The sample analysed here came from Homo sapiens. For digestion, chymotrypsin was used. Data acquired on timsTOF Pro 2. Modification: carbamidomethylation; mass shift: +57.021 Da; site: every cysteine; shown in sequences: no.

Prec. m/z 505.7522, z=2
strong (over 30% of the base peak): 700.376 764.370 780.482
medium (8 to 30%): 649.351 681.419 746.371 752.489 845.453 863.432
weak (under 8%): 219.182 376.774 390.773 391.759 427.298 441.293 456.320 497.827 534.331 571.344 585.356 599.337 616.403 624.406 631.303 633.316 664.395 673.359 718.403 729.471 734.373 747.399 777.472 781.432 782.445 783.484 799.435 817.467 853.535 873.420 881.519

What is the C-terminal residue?
Methionine (M)

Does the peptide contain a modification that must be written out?
Yes. On the peptide: oxidation on M8.

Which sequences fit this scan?
FVDDRLVM[+15.9949] (prob. 99%)

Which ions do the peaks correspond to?
534.331 -> y4 | 649.351 -> y5 | 764.370 -> y6 | 863.432 -> y7 | 633.316 -> b5 | 746.371 -> b6 | 845.453 -> b7 | 631.303 -> y5-H2O | 700.376 -> y6-CH4SO | 799.435 -> y7-CH4SO | 718.403 -> a6 | 817.467 -> a7

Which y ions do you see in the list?
y4, y5, y6 and y7.

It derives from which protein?
Protein unc-119 homolog A (UNC119, Q13432), residues 221 to 228.